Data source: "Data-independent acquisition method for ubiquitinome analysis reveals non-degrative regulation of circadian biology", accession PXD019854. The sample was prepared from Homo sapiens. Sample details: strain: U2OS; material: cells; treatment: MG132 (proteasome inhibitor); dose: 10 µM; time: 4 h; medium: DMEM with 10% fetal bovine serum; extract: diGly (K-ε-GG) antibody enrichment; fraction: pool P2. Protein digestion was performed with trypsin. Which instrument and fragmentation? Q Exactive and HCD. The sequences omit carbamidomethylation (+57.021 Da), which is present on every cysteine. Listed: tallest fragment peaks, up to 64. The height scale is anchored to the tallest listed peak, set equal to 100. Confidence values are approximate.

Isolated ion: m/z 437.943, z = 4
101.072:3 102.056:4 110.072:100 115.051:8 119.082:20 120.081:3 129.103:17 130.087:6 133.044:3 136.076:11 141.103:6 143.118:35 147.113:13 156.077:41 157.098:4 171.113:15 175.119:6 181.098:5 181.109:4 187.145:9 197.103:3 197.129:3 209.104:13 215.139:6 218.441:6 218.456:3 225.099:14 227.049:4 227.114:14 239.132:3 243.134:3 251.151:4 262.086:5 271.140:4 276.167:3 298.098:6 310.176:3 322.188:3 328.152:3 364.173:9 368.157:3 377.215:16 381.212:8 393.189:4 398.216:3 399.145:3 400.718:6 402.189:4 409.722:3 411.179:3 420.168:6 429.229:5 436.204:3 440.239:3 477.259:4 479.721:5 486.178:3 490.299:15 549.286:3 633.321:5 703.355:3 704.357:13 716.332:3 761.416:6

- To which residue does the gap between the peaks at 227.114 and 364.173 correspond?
  The peaks are 137.059 apart, matching histidine (H) with residue mass 137.059.

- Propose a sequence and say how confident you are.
  1. TCHSPAHSPCHIHAH: near certain, 99%

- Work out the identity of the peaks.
  y1+ 156.077, y2+ 227.114, y3+ 364.173, y4+ 477.259, y4++ 239.132, y7++ 436.204, y8++ 479.721, b2+ 262.086, b3+ 399.145, b4+ 486.178, y2-H2O+ 209.104, int IHA 322.188, int HSPA 393.189, int CHI 411.179, int PCHIHA 716.332, imm(H) 110.072, imm(C(cam)) 133.044

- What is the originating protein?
  Thrombospondin-3 (THBS3, P49746), residues 417 to 431.

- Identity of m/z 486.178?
  m/z 486.178, ion b4+, the first 4 residues (TCHS), charge 1+.

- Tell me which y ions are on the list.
  y1, y2, y3, y4, y7 and y8.

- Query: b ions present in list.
  b2, b3 and b4.